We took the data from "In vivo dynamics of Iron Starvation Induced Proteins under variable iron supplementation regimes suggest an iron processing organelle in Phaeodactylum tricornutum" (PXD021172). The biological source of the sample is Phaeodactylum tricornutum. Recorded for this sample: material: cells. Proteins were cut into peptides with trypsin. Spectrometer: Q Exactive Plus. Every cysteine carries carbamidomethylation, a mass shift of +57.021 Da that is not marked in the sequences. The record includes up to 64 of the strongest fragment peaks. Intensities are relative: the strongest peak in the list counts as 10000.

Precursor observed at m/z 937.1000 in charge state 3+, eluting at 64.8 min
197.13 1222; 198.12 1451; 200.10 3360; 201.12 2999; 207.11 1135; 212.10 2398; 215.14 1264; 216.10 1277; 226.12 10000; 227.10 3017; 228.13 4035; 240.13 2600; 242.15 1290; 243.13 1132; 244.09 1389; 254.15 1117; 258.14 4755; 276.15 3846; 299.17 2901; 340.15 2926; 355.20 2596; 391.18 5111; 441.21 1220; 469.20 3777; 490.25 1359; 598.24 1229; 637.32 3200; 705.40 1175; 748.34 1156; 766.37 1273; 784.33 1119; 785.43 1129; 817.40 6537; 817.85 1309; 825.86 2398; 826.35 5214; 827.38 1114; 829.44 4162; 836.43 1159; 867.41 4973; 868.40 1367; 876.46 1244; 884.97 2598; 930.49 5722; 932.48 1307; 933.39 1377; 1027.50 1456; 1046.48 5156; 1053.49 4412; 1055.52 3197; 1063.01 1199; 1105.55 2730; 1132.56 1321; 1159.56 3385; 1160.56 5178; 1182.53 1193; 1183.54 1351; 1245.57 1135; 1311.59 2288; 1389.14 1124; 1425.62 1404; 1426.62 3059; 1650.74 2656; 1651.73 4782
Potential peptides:
1. NDPEKYEGLIPQNEEWTEFVDEK [99%]
Mods: none
Formula: C125H181N29O45
Monoisotopic mass: 2808.2766 Da
Precursor mass error: +0.5 ppm
From protein: Uncharacterized protein (PHATRDRAFT_47473, B7G3H6)
Taxon: Phaeodactylum tricornutum
Order taken from the database: N1-G8, P11-Q12, E22-K23
Annotation:
258.14 y2-H2O+
276.15 y2+
355.20 int(PEK)
391.18 y3+
469.20 int(PQNE)
490.25 y4+
598.24 int(PQNEE)
637.32 y5+
766.37 y6+
784.33 int(PQNEEW)
825.86 y13++
867.41 y7+
933.39 b8+
1046.48 b9+
1053.49 y8+
1159.56 b10+
1182.53 y9+
1183.54 y9+ iso1
1311.59 y10+
1425.62 y11+
1650.74 y13+
1651.73 y13+ iso1